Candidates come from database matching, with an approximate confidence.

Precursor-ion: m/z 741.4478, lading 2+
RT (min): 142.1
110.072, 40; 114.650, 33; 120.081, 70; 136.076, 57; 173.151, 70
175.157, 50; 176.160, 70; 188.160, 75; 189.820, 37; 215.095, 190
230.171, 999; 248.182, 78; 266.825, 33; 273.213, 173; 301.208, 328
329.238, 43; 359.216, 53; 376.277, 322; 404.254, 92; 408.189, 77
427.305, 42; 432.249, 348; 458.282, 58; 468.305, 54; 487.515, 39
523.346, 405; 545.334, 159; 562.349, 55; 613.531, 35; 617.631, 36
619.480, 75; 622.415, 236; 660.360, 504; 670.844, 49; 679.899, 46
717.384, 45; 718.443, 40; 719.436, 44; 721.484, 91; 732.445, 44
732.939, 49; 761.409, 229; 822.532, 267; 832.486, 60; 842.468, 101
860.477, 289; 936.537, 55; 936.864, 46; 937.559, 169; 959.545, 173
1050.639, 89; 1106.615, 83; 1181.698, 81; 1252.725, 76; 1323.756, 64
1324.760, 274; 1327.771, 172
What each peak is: 376.28 = y1 +K[+229.1629] | 523.35 = y2 +F | 622.42 = y3 +V | 721.48 = y4 +V | 822.53 = y5 +T | 937.56 = y6 +D | 1050.64 = y7 +L | 301.21 = b1 +[+229.1629]-A | 432.25 = b2 +M | 545.33 = b3 +L | 660.36 = b4 +D | 761.41 = b5 +T | 860.48 = b6 +V | 959.55 = b7 +V | 1106.62 = b8 +F | 842.47 = b6-H2O | 273.21 = a1 | 404.25 = a2 | 832.49 = a6 | 732.45 = p-H2O^2 | 732.94 = p-NH3^2 | 120.08 = imm(F) | 230.17 = cleaved tag
Top candidate: [+229.1629]-AMLDTVVFK[+229.1629]
Confidence in the match: 0.99
Calculated monoisotopic mass: 1480.8729 Da; Error: +5.5 ppm; Matched intensity: 70%; Cleavages seen: 8 of 8; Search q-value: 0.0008; From protein: 26S proteasome non-ATPase regulatory subunit 14 (PSMD14, O00487); Species: Homo sapiens; Peptide ends: one end was not made by the enzyme

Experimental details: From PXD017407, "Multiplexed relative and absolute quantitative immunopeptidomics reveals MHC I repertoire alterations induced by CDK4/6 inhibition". The specimen is from Homo sapiens. Sample details: strain: SK-MEL-28; material: cultured cells; extract: MHC class I immunoprecipitated peptides. Protein cleavage by trypsin. These are HCD spectra acquired on Q Exactive HF.